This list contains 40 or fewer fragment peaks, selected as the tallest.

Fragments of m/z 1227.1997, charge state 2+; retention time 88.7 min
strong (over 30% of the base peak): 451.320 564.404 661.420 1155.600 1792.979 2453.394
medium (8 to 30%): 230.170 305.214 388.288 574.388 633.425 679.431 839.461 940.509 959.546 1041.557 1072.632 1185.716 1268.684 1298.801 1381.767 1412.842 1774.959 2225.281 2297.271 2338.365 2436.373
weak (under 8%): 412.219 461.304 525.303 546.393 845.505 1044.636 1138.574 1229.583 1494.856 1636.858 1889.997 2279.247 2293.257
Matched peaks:
m/z 305.214: cleaved tag
m/z 412.219: internal PSNL
m/z 451.320: y1
m/z 525.303: internal PSNLL
m/z 546.393: y2-H2O
m/z 564.404: y2
m/z 633.425: a3
m/z 661.420: b3
m/z 679.431: y3
m/z 839.461: y4
m/z 845.505: b5
m/z 940.509: y5
m/z 959.546: b6
m/z 1041.557: y6
m/z 1044.636: a7
m/z 1072.632: b7
m/z 1138.574: y7-NH3
m/z 1155.600: y7
m/z 1185.716: b8
m/z 1268.684: y8
m/z 1298.801: b9
m/z 1381.767: y9
m/z 1412.842: b10
m/z 1494.856: y10
m/z 1774.959: b13
m/z 1792.979: y13
m/z 1889.997: b14
m/z 2225.281: y14
m/z 2338.365: y15
m/z 2453.394: prec
Best match: DLK[+304.2071]PSNLLLNTTC[+57.0215]DLK[+304.2071]
Conf.: 65%
Alternatives: DLK[+304.2071]PSNLLINTTC[+57.0215]DLK[+304.2071] (prob. 30%)
I/L variants: identical fragment masses.
Measured neutral mass: 2452.385 Da

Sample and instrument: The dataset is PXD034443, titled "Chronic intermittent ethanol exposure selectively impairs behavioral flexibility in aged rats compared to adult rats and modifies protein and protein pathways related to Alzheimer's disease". The sample was sourced from Rattus norvegicus. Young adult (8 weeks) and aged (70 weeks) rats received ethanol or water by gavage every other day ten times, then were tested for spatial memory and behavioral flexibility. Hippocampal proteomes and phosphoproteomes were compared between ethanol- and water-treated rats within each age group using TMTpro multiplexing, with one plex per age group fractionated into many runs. The protein sample was treated with trypsin for digestion. Instrument = Q Exactive HF.